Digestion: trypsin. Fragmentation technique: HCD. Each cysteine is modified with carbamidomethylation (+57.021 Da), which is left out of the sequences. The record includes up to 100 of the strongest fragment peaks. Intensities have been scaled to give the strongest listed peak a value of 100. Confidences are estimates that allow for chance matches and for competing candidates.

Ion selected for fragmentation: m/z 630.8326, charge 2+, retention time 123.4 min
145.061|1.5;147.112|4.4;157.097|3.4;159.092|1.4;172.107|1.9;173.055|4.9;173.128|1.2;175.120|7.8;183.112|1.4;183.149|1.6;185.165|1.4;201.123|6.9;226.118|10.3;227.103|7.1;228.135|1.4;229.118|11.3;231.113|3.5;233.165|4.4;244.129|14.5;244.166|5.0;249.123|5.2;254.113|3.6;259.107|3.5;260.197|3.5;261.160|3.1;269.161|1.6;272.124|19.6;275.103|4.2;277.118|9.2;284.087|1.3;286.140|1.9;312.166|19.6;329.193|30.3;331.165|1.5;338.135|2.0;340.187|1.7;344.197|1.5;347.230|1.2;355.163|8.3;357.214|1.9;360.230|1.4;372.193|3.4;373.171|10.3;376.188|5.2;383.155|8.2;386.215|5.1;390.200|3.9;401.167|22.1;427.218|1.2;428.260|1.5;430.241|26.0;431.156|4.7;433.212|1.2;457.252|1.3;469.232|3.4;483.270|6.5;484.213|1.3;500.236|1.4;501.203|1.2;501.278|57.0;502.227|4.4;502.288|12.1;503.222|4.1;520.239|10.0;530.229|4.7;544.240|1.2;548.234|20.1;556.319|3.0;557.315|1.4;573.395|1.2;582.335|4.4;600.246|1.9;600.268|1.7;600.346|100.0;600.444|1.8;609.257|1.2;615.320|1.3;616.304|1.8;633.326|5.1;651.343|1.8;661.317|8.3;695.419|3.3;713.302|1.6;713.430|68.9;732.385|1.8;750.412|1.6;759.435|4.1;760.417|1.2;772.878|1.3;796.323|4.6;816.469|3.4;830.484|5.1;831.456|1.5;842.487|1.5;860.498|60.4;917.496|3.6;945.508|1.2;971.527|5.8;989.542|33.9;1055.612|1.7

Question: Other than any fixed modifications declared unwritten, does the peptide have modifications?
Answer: Yes, specifically deamidation on N1.

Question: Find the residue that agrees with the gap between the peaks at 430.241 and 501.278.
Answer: Observed difference: 71.037. Matching residue: alanine (A). Residue mass: 71.037.

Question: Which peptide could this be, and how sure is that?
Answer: N[Deamidated]GVEFIVATPGR (high)

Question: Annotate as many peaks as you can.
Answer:
175.120 → y1
329.193 → y3
430.241 → y4
501.278 → y5
600.346 → y6
713.430 → y7
860.498 → y8
989.542 → y9
173.055 → b2
272.124 → b3
401.167 → b4
548.234 → b5
661.317 → b6
312.166 → y3-NH3
483.270 → y5-H2O
582.335 → y6-H2O
695.419 → y7-H2O
842.487 → y8-H2O
971.527 → y9-H2O
254.113 → b3-H2O
383.155 → b4-H2O
530.229 → b5-H2O
145.061 → a2
244.129 → a3
373.171 → a4
520.239 → a5
633.326 → a6
157.097 → GV internal
201.123 → VE-CO internal
229.118 → VE internal
233.165 → FI-CO internal
249.123 → EF-CO internal
259.107 → EF-H2O internal
261.160 → FI internal
277.118 → EF internal
286.140 → GVE internal
360.230 → FIV internal
372.193 → EFI-H2O internal
376.188 → VEF internal
390.200 → EFI internal

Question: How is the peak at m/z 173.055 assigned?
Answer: Identity of m/z 173.055: b2 - the first 2 residues (NG), charge 1+.

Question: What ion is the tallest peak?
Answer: The peak at m/z 600.346 is the ion y6, which here means the last 6 residues (VATPGR), charge 1+.